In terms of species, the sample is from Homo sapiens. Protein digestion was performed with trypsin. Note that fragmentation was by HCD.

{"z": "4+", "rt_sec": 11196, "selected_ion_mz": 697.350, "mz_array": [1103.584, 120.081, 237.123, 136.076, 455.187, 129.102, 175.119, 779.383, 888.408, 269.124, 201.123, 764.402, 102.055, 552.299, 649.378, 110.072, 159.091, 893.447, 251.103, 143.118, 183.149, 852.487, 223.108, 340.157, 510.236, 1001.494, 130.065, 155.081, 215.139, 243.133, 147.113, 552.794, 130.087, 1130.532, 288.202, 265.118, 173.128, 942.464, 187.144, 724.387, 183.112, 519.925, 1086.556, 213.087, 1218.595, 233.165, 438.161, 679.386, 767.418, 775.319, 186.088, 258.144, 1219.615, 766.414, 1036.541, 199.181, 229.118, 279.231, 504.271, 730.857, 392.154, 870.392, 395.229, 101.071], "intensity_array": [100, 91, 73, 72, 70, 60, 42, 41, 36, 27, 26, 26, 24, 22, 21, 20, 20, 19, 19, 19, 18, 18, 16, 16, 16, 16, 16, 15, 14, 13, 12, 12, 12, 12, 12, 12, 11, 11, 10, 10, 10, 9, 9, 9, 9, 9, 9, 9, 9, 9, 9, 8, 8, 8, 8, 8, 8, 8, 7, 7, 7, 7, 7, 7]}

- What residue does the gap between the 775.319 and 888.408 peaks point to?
  A gap of 113.089 fits leucine or isoleucine (L/I), residue mass 113.084.

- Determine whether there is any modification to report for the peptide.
  No, none.

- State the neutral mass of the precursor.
  Using (m/z − 1.00728) × 4, the mass is 2785.371 Da.

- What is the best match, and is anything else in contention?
  #1 DDTKEWLIEVPGNADPLEDQFAKR - near certain, 99%

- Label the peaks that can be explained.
  imm Q at 101.071; imm E at 102.055; imm F at 120.081; imm W at 159.091; y1 at 175.119; int PGN at 269.124; int PGNAD at 455.187; y14+++ at 519.925; y9++ at 552.299; y5 at 649.378; y13++ at 730.857; y6 at 764.402; b6 at 775.319; y14++ at 779.383; b7-H2O at 870.392; b7 at 888.408; y7 at 893.447; b8 at 1001.494; y9-NH3 at 1086.556; y9 at 1103.584; b9 at 1130.532; y10 at 1218.595; y21-NH3++ at 1219.615

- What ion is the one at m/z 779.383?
  Ion y14++ is the peak at m/z 779.383: the last 14 residues (PGNADPLEDQFAKR), charge 2+.

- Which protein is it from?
  Ribosome biogenesis regulatory protein homolog (RRS1, Q15050), residues 151 to 174.

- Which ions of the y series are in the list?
  y1, y5, y6, y7, y9, y10, y13 and y14.